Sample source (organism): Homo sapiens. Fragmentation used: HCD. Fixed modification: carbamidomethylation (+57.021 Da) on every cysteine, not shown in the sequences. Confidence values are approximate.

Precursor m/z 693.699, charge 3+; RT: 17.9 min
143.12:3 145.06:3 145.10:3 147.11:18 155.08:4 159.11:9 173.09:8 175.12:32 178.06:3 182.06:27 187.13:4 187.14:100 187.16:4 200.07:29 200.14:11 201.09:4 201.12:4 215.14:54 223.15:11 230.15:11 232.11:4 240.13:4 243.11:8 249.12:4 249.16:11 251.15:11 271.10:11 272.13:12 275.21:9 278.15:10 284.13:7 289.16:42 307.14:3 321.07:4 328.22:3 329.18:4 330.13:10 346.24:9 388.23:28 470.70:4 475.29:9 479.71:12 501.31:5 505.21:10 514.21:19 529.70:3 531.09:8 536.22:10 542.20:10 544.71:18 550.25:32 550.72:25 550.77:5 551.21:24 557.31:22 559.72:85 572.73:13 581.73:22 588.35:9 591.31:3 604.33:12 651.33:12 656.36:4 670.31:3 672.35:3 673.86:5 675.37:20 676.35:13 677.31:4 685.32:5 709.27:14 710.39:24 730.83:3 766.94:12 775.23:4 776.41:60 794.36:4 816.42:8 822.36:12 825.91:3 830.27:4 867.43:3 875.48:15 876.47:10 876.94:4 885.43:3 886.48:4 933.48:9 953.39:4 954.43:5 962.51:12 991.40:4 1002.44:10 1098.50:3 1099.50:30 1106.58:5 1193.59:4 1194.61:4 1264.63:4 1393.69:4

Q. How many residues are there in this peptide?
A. The peptide has 20 residues.

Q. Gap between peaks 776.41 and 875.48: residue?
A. Subtraction gives 99.07, which matches the residue mass of valine (V) (99.07).

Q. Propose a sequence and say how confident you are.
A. TLITKEEASGSSVTAEEAKK
Match confidence: 99%
Next best: none in contention

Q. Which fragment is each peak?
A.
147.11: y(1)
187.14: a(2)
215.14: b(2)
275.21: y(2)
328.22: b(3)
329.18: y(6)-H2O 2+
330.13: internal EEA
346.24: y(3)
475.29: y(4)
550.77: b(11)-NH3 2+
604.33: y(5)
675.37: y(6)
776.41: y(7)
825.91: y(16) 2+
867.43: b(17) 2+
875.48: y(8)
886.48: b(8)
962.51: y(9)
1106.58: y(11)
1193.59: y(12)
1264.63: y(13)
1393.69: y(14)

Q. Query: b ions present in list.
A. b2, b3, b8 and b17.